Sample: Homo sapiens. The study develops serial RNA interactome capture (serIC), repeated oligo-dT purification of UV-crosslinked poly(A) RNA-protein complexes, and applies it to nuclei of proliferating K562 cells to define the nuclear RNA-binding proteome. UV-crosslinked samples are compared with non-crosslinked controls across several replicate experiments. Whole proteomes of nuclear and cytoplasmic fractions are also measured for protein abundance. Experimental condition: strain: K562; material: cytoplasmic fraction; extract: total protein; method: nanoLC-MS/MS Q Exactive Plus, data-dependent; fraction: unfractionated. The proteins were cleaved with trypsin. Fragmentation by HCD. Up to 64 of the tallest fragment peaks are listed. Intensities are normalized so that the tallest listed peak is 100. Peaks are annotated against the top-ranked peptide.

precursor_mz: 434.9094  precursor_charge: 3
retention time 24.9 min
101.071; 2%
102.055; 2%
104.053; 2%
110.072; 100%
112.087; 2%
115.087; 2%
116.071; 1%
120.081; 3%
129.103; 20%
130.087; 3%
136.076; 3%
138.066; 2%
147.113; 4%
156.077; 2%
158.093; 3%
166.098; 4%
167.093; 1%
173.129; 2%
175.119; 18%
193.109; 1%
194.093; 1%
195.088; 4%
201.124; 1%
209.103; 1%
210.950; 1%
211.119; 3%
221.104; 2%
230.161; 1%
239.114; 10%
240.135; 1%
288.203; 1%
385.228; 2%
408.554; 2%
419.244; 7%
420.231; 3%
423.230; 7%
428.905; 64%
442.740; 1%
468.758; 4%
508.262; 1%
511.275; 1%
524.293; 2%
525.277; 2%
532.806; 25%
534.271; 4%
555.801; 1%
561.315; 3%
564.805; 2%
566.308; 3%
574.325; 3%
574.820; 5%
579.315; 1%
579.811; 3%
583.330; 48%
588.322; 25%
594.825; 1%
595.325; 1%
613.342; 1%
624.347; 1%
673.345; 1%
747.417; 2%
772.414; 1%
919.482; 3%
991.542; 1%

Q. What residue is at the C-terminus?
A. R, that is, arginine.

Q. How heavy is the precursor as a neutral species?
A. Subtract 1.00728 from the m/z and multiply the result by 3: 1301.706 Da.

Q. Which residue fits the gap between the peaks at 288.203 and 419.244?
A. The gap amounts to 131.041; the matching residue is methionine (M) at residue mass 131.040.

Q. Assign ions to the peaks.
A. 175.119 (y(1)), 288.203 (y(2)), 419.244 (y(3)), 534.271 (y(4)), 468.758 (y(7)^2+), 532.806 (y(8)^2+), 583.330 (y(9)^2+), 239.114 (b(2)), 613.342 (b(5)), 385.228 (b(6)^2+), 442.740 (b(7)^2+), 508.262 (b(8)^2+), 564.805 (b(9)^2+), 158.093 (y(1)-NH3), 673.345 (y(5)-NH3), 772.414 (y(6)-NH3), 919.482 (y(7)-NH3), 524.293 (y(8)-NH3^2+), 574.325 (y(9)-H2O^2+), 574.820 (y(9)-NH3^2+), 221.104 (b(2)-H2O), 555.801 (b(9)-H2O^2+), 211.119 (a(2)), 428.905 (p-H2O^3+), 104.053 (Imm-M), 110.072 (Imm-H), 112.087 (Imm-R-NH3), 120.081 (Imm-F)

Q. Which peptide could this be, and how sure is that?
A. HTKFVRDMIR
Estimated probability: 99%

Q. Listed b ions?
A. b2, b5, b6, b7, b8 and b9.

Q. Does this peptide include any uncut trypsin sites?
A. Uncut after K3 and R6; total 2.